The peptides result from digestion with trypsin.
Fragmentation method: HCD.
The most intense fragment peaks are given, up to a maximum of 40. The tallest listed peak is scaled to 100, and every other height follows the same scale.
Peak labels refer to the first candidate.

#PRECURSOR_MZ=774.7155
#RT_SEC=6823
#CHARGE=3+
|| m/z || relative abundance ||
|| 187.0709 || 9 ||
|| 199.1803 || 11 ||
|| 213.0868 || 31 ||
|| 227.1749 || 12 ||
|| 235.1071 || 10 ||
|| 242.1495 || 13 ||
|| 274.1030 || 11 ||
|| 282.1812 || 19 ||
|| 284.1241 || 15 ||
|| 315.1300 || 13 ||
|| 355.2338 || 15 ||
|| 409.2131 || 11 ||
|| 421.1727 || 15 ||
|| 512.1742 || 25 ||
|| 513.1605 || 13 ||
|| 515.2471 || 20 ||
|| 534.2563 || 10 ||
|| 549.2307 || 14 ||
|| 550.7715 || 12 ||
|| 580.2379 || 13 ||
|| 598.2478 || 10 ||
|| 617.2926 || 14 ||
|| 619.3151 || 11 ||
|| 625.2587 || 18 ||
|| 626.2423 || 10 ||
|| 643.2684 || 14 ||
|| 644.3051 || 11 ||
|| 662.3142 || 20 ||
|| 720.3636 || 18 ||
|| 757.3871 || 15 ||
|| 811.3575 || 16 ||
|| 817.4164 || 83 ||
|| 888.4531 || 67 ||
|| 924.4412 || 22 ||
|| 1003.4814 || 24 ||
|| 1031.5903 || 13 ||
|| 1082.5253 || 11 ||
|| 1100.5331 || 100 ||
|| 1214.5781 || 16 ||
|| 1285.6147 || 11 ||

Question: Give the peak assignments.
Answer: 619.3151 is y6; 720.3636 is y7 +T; 817.4164 is y8 +P; 409.2131 is y8(2+); 888.4531 is y9 +A; 1003.4814 is y10 +D; 1100.5331 is y11 +P; 550.7715 is y11(2+); 1214.5781 is y12 +N; 1285.6147 is y13 +A; 187.0709 is b2 +EG; 643.2684 is b7; 811.3575 is b9 +PA; 924.4412 is b10 +I; 1082.5253 is y11-H2O; 512.1742 is b6-H2O; 513.1605 is b6-NH3; 625.2587 is b7-H2O; 626.2423 is b7-NH3; 199.1803 is int(II-CO); 213.0868 is int(PD); 227.1749 is int(II); 282.1812 is int(IPA); 284.1241 is int(PDA)

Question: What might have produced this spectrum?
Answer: EGGDNGIPAIIANPDAPTSQAASR, almost certain, 99%

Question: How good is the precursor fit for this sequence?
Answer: Error 0.0 ppm vs. calculated m/z 774.7155.

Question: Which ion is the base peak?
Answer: At m/z 1100.5331 the ion is y11, which denotes the last 11 residues (PDAPTSQAASR), charge 1+.